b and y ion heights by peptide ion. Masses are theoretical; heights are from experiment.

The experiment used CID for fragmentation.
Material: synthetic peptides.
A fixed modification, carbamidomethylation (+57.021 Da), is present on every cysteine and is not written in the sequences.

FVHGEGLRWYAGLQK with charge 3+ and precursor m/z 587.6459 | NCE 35
247.144,23(b2)  384.203,116(b3)  541.780,46(b9^2)  570.267,46(b5)  596.335,46(y10^2)
660.857,46(y11^2)  687.341,46(b12^2)  689.367,720(y12^2)  743.883,93(b13^2)  757.897,999(y13^2)
807.912,163(b14^2)

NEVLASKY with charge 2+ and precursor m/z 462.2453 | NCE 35
182.081,480(y1)  244.093,599(b2)  310.176,100(y2)  343.161,889(b3)  371.708,330(b7^2)
397.208,220(y3)  405.224,20(y7^2)  468.245,370(y4)  527.282,180(b5)  581.329,999(y5)
614.314,190(b6)  680.398,859(y6)  742.409,869(b7)

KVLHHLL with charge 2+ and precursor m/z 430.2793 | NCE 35
132.102,104(y1)  228.171,125(b2)  245.186,187(y2)  260.156,21(y4^2)  308.190,42(b5^2)
316.698,42(y5^2)  341.255,125(b3)  364.732,999(b6^2)  366.232,83(y6^2)  382.245,437(y3)
478.314,146(b4)  519.304,208(y4)  615.373,291(b5)  632.388,395(y5)  728.457,146(b6)
731.456,333(y6)

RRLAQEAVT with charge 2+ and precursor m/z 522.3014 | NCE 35
219.134,20(y2)  249.169,10(b4^2)  313.210,130(b2)  377.720,989(b6^2)  413.238,939(b7^2)
419.214,10(y4)  426.294,10(b3)  462.772,999(b8^2)  497.331,30(b4)  625.389,10(b5)
825.469,60(b7)  887.495,20(y8)  924.537,10(b8)

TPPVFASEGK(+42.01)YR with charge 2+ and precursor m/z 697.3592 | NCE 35
199.108,30(b2)  296.160,60(b3)  338.182,90(y2)  391.196,10(y6^2)  395.229,130(b4)
426.714,10(y7^2)  500.248,20(y8^2)  508.288,70(y3)  542.297,539(b5)  565.309,380(y4)
598.309,879(y10^2)  610.303,30(b11^2)  613.334,230(b6)  646.835,789(y11^2)  781.384,549(y6)
829.409,170(b8)  852.421,559(y7)  886.430,40(b9)  999.489,749(y8)  1056.536,80(b10)
1098.558,120(y9)  1195.611,999(y10)  1219.599,50(b11)

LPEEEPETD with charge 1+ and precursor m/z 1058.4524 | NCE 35
364.135,10(y3)  461.188,340(y4)  469.229,70(b4)  590.230,40(y5)  598.272,999(b5)
695.325,20(b6)  719.273,20(y6)  824.367,240(b7)  848.316,20(y7)  925.415,320(b8)
945.368,200(y8)